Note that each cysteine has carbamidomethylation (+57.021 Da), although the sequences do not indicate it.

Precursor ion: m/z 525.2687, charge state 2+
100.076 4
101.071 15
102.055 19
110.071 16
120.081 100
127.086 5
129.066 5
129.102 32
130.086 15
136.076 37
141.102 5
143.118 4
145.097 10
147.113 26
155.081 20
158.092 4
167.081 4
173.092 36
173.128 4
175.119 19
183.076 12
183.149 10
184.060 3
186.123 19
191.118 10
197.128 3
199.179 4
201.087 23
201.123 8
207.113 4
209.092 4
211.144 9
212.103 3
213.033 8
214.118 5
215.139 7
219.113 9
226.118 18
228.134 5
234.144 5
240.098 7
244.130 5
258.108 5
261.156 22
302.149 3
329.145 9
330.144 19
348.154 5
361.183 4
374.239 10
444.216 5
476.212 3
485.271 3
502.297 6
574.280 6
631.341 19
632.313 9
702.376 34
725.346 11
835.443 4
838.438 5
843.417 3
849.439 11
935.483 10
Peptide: EAFAEQINK, 99%
PTMs: none
Formula: C46H72N12O16
Monoisotopic mass: 1048.5189 Da
Precursor mass error: +3.7 ppm
Bonds covered: 7 of 8
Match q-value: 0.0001
Protein: Pinin (pnn, Q66HU9)
Residues: 274-282
Fragment ions: imm F = 120.08, a2 = 173.09, y6 = 702.38, y1-H2O = 129.10, y1 = 147.11, b2 = 201.09, y2 = 261.16, y5 = 631.34, b3-H2O = 330.14, a1 = 102.06, imm Q = 101.07, y1-NH3 = 130.09, b2-H2O = 183.08, y7 = 849.44, y3 = 374.24, internal AF-CO = 191.12, internal AF = 219.11, internal AEQ = 329.15, internal EQ-H2O = 240.10, y4 = 502.30, internal IN = 228.13, b3 = 348.15, y2-NH3 = 244.13, internal EQ = 258.11, internal FAEQ = 476.21, y4-NH3 = 485.27

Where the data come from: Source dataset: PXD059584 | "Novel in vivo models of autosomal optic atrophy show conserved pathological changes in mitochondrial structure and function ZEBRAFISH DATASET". The sample originates from Danio rerio. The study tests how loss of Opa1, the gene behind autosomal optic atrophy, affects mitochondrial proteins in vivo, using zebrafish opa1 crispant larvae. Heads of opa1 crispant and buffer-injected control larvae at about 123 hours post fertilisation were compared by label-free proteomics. Recorded for this sample: material: larval heads. The enzyme used for digestion was trypsin. Instrument | Q Exactive. Multiply charged fragments may be listed at their singly charged m/z, since the data were charge-deconvoluted.